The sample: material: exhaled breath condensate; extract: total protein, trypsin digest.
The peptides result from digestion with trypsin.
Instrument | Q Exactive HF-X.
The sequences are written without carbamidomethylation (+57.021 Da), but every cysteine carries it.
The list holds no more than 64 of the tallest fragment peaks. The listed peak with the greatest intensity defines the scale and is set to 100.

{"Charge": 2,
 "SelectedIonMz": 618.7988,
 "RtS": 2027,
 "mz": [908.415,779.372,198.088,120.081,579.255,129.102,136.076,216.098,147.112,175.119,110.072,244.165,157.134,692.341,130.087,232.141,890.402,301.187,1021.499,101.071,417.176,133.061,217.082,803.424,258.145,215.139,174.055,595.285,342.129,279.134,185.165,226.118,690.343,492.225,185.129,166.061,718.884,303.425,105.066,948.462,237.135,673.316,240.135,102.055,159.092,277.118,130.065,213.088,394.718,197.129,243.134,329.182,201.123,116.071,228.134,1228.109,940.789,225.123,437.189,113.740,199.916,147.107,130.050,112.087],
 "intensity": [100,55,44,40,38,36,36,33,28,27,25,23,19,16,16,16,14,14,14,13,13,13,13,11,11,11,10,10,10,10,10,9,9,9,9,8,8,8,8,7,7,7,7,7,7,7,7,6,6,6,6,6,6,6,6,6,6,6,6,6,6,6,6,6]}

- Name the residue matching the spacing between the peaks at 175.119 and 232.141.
  The residue mass of glycine (G) is 57.021, which matches the gap of 57.022.

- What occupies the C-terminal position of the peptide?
  That is arginine (R).

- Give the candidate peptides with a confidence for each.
  GSAIESLSMEGR
Confidence: confident, 99%

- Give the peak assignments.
  908.415 = y8, 779.372 = y7, 198.088 = b3-H2O, 579.255 = y5, 216.098 = b3, 175.119 = y1, 692.341 = y6, 232.141 = y2, 890.402 = y8-H2O, 301.187 = a4, 1021.499 = y9, 492.225 = y4, 102.055 = imm. E, 329.182 = b4, 112.087 = imm. R-NH3

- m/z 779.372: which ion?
  The ion y7 accounts for m/z 779.372: the last 7 residues (SLSMEGR), charge 1+.

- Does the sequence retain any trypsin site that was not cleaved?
  No.

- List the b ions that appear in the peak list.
  b3 and b4.

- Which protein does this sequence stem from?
  3-isopropylmalate dehydratase large subunit (leuC, P9WQF5, Mycobacterium tuberculosis), residues 212 to 223.